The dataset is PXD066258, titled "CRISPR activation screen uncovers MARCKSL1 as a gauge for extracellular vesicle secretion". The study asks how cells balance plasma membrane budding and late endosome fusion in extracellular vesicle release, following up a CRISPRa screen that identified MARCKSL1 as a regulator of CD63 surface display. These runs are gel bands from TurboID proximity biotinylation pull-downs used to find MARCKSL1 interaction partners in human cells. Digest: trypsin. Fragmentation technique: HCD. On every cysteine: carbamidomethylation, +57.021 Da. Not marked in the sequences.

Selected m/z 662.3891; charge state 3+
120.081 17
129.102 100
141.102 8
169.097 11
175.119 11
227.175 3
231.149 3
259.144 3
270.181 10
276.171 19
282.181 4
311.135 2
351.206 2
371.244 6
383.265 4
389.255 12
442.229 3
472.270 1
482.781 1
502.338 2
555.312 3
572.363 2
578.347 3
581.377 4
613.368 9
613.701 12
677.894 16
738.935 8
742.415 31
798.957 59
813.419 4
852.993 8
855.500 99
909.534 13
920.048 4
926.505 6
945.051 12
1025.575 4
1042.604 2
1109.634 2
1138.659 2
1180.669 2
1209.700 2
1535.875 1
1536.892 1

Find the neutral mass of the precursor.
The value is 1984.145 Da, the product of (m/z − 1.00728) and 3.

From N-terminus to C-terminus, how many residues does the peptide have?
16 amino acid residues.

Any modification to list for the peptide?
No modification to report.

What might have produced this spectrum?
FKLLEQALVIEEQLRR (0.99)

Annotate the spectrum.
855.500 = y14^2+, 798.957 = y13^2+, 742.415 = y12^2+, 276.171 = b2, 120.081 = imm. F, 677.894 = y11^2+, 389.255 = b3, 175.119 = y1, 613.368 = b5-18, 926.505 = y7-17, 371.244 = b3-18, 1025.575 = y8-17, 813.419 = y6-17, 227.175 = int(LL), 259.144 = b2-17, 578.347 = y9^2+, 442.229 = int(LEQA), 1042.604 = y8, 502.338 = b4, 1138.659 = y9-17, 572.363 = y4, 351.206 = y5^2+, 1209.700 = y10-17, 472.270 = y7^2+

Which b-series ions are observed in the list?
b2, b3 and b4.

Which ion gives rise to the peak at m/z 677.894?
For m/z 677.894, the assignment is y11^2+: the last 11 residues (QALVIEEQLRR), charge 2+.